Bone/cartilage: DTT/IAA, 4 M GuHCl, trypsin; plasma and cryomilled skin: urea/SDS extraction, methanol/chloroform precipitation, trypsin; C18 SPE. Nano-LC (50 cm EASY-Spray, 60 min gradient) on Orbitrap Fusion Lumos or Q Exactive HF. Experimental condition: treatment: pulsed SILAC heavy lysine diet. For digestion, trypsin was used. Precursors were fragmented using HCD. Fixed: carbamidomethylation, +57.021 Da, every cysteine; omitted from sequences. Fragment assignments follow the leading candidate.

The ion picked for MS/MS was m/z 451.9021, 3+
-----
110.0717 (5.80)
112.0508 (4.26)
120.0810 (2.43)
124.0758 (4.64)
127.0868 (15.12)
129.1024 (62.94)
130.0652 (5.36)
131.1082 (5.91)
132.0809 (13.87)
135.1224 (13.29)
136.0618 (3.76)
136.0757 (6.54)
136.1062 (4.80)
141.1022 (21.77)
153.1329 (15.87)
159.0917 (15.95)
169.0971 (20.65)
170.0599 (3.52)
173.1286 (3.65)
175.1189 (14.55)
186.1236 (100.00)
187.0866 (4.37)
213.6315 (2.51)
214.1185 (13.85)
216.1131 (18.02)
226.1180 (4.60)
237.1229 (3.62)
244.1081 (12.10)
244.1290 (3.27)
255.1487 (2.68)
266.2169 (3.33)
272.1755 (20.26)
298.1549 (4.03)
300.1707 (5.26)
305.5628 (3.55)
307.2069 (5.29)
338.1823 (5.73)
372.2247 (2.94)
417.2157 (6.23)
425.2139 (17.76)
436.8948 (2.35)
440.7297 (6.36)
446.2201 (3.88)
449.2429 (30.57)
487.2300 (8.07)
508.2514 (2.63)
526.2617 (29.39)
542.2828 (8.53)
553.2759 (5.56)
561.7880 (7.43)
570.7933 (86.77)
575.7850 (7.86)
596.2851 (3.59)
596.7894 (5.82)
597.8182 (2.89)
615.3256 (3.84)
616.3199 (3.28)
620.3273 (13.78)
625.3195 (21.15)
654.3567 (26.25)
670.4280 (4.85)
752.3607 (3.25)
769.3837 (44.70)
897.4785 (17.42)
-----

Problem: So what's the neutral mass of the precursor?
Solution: The value is 1352.684 Da, the product of (m/z − 1.00728) and 3.

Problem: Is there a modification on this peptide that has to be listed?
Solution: No reportable modification.

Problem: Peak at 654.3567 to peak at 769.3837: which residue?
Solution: The gap equals 115.0270 and corresponds to aspartate (D), which has a residue mass of 115.0269.

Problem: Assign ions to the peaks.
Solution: 175.1189 -> y1 +R, 338.1823 -> y2 +Y, 425.2139 -> y3 +S, 526.2617 -> y4 +T, 654.3567 -> y5 +K, 769.3837 -> y6 +D, 897.4785 -> y7 +K, 449.2429 -> y7(2+), 542.2828 -> y8(2+) +W, 570.7933 -> y9(2+) +G, 620.3273 -> y10(2+) +V, 214.1185 -> b2 +NV, 508.2514 -> y4-18, 752.3607 -> y6-17, 440.7297 -> y7-17(2+), 561.7880 -> y9-18(2+), 186.1236 -> a2, 216.1131 -> GW-28 internal, 244.1081 -> GW internal, 244.1290 -> KD internal, 372.2247 -> KDK internal, 487.2300 -> GWKD internal, 136.0757 -> imm(Y), 159.0917 -> imm(W)

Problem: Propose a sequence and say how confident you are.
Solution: NVGWKDKTSYR, 0.99

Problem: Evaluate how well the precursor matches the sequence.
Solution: The deviation from the calculated m/z of 451.9018 is +0.6 ppm.

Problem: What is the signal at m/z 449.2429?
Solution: The ion y7(2+) accounts for m/z 449.2429: the last 7 residues (KDKTSYR), charge 2+.